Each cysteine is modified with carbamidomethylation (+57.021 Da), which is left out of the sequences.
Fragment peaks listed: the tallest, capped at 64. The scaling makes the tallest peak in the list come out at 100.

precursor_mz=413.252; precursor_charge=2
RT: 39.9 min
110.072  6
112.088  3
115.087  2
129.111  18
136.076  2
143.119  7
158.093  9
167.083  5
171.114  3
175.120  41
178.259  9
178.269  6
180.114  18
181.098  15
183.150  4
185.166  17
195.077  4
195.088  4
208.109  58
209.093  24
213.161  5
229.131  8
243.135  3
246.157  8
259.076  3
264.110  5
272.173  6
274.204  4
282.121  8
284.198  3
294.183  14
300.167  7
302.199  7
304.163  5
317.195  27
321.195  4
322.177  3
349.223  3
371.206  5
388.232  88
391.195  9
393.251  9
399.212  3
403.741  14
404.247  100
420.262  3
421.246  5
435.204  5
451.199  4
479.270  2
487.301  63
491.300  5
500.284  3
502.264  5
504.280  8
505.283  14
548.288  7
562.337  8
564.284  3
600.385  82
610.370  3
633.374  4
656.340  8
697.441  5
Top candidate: QPIVAAAR [99%]
Formula: C36H64N12O10; Calculated monoisotopic mass: 824.4868 Da; Matched intensity: 71%; Bond coverage: 7 of 7; Protein: Small ribosomal subunit protein uS9 (rpsI, Q2K9W4); Taxon: Rhizobium etli
Peaks accounted for:
404.247: p-H2O++
388.232: y4
600.385: y6
487.301: y5
208.109: b2-H2O
175.120: y1
317.195: y3
209.093: b2-NH3
185.166: internal IV-CO
158.093: y1-NH3
229.131: y2-NH3
246.157: y2
562.337: b6-H2O
300.167: y3-NH3
143.119: internal VA-CO
697.441: y7
421.246: b4-NH3
371.206: y4-NH3
213.161: internal IV
491.300: b5-H2O
321.195: b3-H2O
633.374: b7-H2O
171.114: internal VA
284.198: internal IVA
322.177: b3-NH3
420.262: b4-H2O
349.223: y7++
112.088: R-NH3 immonium

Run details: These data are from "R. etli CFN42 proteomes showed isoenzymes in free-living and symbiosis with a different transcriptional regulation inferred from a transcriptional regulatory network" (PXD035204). The origin of the sample is Rhizobium etli CFN 42. Conditions of this sample: strain: CFN42; material: bacteroids from root nodules; setting: symbiosis with Phaseolus vulgaris; time: 18 days post-inoculation. The protease used was trypsin. Instrument: LTQ (fragmentation by HCD).